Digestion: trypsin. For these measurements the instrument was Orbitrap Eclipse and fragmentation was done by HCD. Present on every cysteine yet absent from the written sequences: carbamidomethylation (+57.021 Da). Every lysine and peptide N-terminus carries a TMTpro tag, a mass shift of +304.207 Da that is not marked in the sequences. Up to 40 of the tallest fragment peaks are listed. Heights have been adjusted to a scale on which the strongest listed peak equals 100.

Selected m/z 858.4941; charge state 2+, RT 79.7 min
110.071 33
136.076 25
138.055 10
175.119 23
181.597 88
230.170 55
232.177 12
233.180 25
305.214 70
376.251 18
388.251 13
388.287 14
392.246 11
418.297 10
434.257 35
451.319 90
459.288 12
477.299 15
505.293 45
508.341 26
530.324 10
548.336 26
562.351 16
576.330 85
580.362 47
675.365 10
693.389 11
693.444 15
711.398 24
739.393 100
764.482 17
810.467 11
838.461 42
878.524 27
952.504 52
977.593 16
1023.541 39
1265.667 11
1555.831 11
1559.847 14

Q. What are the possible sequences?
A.
1) T(+27.99)AAYVNAIEK, probability 0.90

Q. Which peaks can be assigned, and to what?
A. y1 +K at 451.319; y2 +E at 580.362; y3 +I at 693.444; y4 +A at 764.482; y5 +N at 878.524; y6 +V at 977.593; b1 +T(+27.99) at 434.257; b2 +A at 505.293; b3 +A at 576.330; b4 +Y at 739.393; b5 +V at 838.461; b6 +N at 952.504; b7 +A at 1023.541; b9 +IE at 1265.667; y2-H2O at 562.351; a2 at 477.299; a3 at 548.336; a4 at 711.398; a5 at 810.467; immonium Y at 136.076; tag ion at 305.214

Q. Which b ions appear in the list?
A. b1, b2, b3, b4, b5, b6, b7 and b9.

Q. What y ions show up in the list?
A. y1, y2, y3, y4, y5 and y6.

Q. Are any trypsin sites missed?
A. It has none.